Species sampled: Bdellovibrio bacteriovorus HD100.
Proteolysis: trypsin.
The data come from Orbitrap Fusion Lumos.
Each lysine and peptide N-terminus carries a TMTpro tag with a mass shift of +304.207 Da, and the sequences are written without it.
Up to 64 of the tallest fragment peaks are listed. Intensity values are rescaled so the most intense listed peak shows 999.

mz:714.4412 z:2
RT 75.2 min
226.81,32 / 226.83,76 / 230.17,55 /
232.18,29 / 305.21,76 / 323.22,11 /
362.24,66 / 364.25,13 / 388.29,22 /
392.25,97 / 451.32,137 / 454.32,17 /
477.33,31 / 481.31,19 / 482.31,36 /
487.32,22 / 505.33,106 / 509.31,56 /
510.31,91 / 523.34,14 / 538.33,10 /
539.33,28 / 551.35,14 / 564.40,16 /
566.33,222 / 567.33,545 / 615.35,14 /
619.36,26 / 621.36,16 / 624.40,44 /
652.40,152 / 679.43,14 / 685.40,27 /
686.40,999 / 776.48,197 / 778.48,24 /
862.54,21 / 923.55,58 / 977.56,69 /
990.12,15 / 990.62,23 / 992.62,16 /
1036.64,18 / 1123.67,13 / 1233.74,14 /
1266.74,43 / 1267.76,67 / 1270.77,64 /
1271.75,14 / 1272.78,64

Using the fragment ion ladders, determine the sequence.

Precursor neutral mass is 1426.868 Da (m/z 714.4412, charge state 2+).

y ladder, read from the C-terminal end, beginning with water plus a proton (19.018):
y1 451.32: +432.30 = K(+304.21)
y3 679.43: +228.11 = a gap that could be D + L/I, or E + V, or M + P
y4 776.48: +97.05 = P
y5 923.55: +147.07 = F
y6 1036.64: +113.09 = L/I
Taking the last y ion from MH+ leaves 391.24 = S with the terminal +304.21

b ions in order from the N-terminus, measured from a proton (1.007):
b1 392.25: +391.24 = S with the terminal +304.21
b2 505.33: +113.08 = L/I
b3 652.40: +147.07 = F
b5 862.54: +210.14 = a gap that could be L/I + P
b6 977.56: +115.02 = D
Remaining mass between the last b ion and MH+ - H2O: 432.30 = K(+304.21)

Across the two ladders, b 862.54 to the complement of y 679.43: 113.09 = L/I

Peptide: SIFPIDK | calculated mass: 1426.868 Da. These steps cannot tell L from I.

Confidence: 99%
Annotated peaks:
ion	m/z
tag ion	305.21
a_1	364.25
b_1	392.25
y_1	451.32
a_2	477.33
b_2-H2O	487.32
b_2	505.33
y_6-NH3 2+	510.31
a_3	624.40
b_3	652.40
y_3	679.43
y_4	776.48
b_5	862.54
y_5	923.55
b_6	977.56
y_6	1036.64